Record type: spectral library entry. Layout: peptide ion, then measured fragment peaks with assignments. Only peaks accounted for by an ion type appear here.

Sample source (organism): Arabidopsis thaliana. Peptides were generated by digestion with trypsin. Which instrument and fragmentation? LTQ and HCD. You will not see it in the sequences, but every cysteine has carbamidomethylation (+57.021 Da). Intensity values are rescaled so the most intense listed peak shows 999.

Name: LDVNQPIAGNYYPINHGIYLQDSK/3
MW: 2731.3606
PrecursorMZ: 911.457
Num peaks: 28
101.071 397 imm(Q)
129.102 355 y1-H2O
136.076 599 imm(Y)
147.112 299 y1
201.123 294 a2
229.118 812 b2
234.145 682 y2
243.108 684 internal AGN
282.180 233 internal PIA
328.188 313 b3
342.175 313 internal VNQ
349.171 254 y3
442.231 445 b4
457.202 216 internal DVNQ
477.229 185 y4
520.240 317 internal YLQD
553.262 323 b5-NH3
570.289 553 b5
590.315 272 y5
692.864 435 y12++
753.383 301 y6
923.480 379 y8
941.462 446 y16++
976.980 408 y17++
1082.046 999 y19++
1137.559 195 y20-NH3++
1174.572 206 y10
1384.718 803 y12
Probability correct: 0.99